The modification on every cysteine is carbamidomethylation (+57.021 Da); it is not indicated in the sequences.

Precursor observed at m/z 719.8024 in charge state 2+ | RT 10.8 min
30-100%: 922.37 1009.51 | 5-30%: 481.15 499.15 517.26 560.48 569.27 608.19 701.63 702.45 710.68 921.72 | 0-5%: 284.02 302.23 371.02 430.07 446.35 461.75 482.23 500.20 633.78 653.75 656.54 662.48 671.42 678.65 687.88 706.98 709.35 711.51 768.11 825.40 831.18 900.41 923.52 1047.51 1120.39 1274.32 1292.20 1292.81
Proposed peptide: DGEQSPGCSM[Oxidation]NLK
Posterior probability: 0.99
Also possible: none in contention
Matched intensity: 73%; Observed mass: 1437.590 Da; Order not shown by the fragments: G2-E3, S9-K13
Fragment matches: 922.37 (y8+), 1009.51 (y9+), 710.68 (precursor-H2O++), 517.26 (b5+), 499.15 (b5-H2O+), 569.27 (y10++), 608.19 (y5+), 923.52 (y8+ 13C), 430.07 (b4+), 768.11 (y6+), 461.75 (y8++), 831.18 (b8+), 825.40 (y7+), 302.23 (b3+), 1120.39 (y10-NH3+), 284.02 (b3-H2O+), 662.48 (y12++), 1274.32 (b12-H2O+)

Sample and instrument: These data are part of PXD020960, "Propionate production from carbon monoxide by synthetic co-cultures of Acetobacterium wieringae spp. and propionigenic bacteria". Organisms in this study: Acetobacterium wieringae and Anaerotignum neopropionicum DSM 3847. Sample details: strain: Acetobacterium wieringae strain JM + Anaerotignum neopropionicum DSM 3847; material: cell pellet; treatment: carbon monoxide with 20 mM acetate; medium: basal medium with 1 mM formate, 0.1 g/L yeast extract, 20 mM acetate, CO/N2/CO2 (50:30:20) headspace; time: day 4; extract: SDS lysate, in-gel trypsin digest; fraction: gel slice 1. Proteins were proteolysed with trypsin. MS instrument: LTQ Orbitrap | fragmentation: CID. Expect fragment mass errors of up to 0.5 m/z.